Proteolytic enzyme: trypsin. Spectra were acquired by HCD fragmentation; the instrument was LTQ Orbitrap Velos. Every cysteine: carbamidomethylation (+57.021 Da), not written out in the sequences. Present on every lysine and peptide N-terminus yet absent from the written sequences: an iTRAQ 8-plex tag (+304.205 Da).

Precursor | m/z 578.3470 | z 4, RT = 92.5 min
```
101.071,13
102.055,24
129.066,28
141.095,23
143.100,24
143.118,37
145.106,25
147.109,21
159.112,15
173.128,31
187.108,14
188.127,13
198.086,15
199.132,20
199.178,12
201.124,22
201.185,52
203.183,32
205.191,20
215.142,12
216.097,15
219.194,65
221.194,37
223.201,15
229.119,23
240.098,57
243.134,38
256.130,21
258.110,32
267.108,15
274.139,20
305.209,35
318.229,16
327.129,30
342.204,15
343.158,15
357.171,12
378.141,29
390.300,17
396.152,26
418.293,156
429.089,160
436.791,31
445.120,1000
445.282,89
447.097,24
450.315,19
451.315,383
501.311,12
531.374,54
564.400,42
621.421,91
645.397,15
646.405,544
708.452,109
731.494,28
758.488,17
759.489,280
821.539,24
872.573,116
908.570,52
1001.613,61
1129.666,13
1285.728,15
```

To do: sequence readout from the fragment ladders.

The precursor m/z of 578.3470 at charge 4+ translates to a neutral mass of 2309.359 Da.

y ions read from the C-terminal end; the starting point is water plus a proton (19.018):
y1 451.315: +432.297 = K(+304.21)
y2 564.400: +113.085 = L/I
y3 621.421: +57.021 = G
y4 708.452: +87.031 = S
y5 821.539: +113.087 = L/I
y6 908.570: +87.031 = S
Going from the last y ion to the whole peptide (MH+): 1401.80 = a gap (residues unknown)

b ladder (N-terminus first), start = proton (1.007):
b1 418.293: +417.286 = L/I with the terminal +304.21
b2 531.374: +113.081 = L/I
b3 646.405: +115.031 = D
b4 759.489: +113.084 = L/I
b5 872.573: +113.084 = L/I
b6 1001.613: +129.040 = E
b7 1129.666: +128.053 = Q

Across the two ladders, b 1129.666 to the complement of y 908.570: 273.14 = a gap (residues unknown)

The steps fix LLDLLEQ<273.14>SLSGLK, where a mass stands for residues that they leave open. Leu and Ile weigh the same, so both are written L.

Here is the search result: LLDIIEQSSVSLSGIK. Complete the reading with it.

- SSV: calculated 273.132, observed 273.14
Whole peptide: calculated 2309.367 Da, measured 2309.359.

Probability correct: 99%
Peak assignments:
646.405: b3
451.315: y1
759.489: b4
418.293: b1
872.573: b5
708.452: y4
621.421: y3
1001.613: b6
240.098: int EQ-H2O
531.374: b2
908.570: y6
564.400: y2
243.134: int IE
305.209: cleaved tag
258.110: int EQ
173.128: int SL-CO
731.494: a4
821.539: y5
102.055: Imm-E
229.119: int LD
201.124: int SL
256.130: int SSV-H2O
274.139: int SSV
390.300: a1
1285.728: b9-H2O
216.097: int QS
342.204: int LDI
198.086: int QS-H2O
159.112: int SV-CO
187.108: int SV
1129.666: b7
101.071: Imm-Q
215.142: int IE-CO